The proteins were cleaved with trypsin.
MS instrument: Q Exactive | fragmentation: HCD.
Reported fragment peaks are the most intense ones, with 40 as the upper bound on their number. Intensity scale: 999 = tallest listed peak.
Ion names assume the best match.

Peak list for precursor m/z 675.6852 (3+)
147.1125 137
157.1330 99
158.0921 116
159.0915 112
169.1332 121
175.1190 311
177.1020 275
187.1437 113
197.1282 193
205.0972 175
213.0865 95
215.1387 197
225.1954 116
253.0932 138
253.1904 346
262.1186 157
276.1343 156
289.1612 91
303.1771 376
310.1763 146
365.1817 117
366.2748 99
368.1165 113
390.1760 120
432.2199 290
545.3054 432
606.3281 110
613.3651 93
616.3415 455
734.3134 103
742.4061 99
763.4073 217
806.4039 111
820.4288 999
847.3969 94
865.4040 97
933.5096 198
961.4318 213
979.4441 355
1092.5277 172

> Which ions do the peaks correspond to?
{"y1 +R": 175.1190, "y3 +AG": 303.1771, "y4 +E": 432.2199, "y5 +L": 545.3054, "y6 +A": 616.3415, "y7 +F": 763.4073, "y8 +G": 820.4288, "y9 +L": 933.5096, "b8": 865.4040, "b9 +N": 979.4441, "b10 +L": 1092.5277, "y1-NH3": 158.0921, "b7-H2O": 734.3134, "b8-H2O": 847.3969, "b9-H2O": 961.4318, "internal GF-CO": 177.1020, "internal GF": 205.0972, "internal DH": 253.0932, "internal GFA": 276.1343, "internal DHD": 368.1165}

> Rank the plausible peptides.
- EGVVDHDLNLLGFALEAGR (near certain, 99%)

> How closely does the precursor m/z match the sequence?
Against the calculated m/z of 675.6848, the error is +0.5 ppm.

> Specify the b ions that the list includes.
b8, b9 and b10.

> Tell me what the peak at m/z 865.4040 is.
Ion b8 is the peak at m/z 865.4040: the first 8 residues (EGVVDHDL), charge 1+.